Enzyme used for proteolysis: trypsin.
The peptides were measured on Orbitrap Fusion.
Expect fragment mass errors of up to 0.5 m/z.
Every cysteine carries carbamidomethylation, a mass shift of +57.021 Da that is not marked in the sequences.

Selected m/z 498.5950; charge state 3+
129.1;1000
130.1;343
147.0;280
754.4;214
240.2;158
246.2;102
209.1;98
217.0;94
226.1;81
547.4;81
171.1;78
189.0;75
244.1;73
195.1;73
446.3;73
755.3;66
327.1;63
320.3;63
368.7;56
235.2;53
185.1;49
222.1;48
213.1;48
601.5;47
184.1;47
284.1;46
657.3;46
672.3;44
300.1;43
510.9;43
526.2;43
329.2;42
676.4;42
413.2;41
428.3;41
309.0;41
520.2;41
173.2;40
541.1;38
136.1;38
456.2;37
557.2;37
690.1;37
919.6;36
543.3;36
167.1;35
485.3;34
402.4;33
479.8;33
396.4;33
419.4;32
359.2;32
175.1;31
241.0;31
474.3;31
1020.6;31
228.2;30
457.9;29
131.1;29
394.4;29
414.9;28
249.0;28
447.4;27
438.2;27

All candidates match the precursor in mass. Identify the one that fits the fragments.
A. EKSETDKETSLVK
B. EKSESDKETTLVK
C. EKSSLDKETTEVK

EKSETDKETSLVK, labeled A.

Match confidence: high, 98%
Peak annotations: 147.0 y1; 246.2 y2; 359.2 y3; 446.3 y4; 547.4 y5; 676.4 y6; 919.6 y8; 1020.6 y9; 510.9 y9^2; 129.1 y1-H2O; 428.3 y4-H2O; 240.2 b2-H2O; 327.1 b3-H2O; 557.2 b5-H2O; 447.4 y4 iso1